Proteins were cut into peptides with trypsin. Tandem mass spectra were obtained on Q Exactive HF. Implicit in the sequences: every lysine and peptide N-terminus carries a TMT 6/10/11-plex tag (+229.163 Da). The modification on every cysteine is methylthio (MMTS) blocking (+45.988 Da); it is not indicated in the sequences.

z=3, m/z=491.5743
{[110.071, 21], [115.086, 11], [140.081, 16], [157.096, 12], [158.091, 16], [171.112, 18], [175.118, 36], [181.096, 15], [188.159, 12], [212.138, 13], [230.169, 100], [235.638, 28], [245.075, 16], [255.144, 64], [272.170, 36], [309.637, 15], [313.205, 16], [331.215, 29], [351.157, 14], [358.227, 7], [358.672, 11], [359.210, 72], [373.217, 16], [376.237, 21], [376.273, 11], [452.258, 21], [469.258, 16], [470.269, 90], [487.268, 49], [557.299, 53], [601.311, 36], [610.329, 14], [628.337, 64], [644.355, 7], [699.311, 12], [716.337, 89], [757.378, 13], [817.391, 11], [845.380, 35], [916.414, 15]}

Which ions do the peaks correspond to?
  175.118 y1
  272.170 y2
  373.217 y3
  470.269 y4
  235.638 y4(2+)
  557.299 y5
  628.337 y6
  757.378 y7
  359.210 b1
  487.268 b2
  601.311 b3
  716.337 b4
  845.380 b5
  916.414 b6
  158.091 y1-17
  255.144 y2-17
  452.258 y4-18
  610.329 y6-18
  469.258 b2-18
  699.311 b4-17
  331.215 a1
  245.075 internal DE
  230.169 cleaved tag

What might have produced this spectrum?
EQNDEASPTPR
How sure: firm

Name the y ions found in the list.
y1, y2, y3, y4, y5, y6 and y7.

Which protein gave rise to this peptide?
Tubulointerstitial nephritis antigen-like (Tinagl1, Q9EQT5, Rattus norvegicus), residues 298 to 308.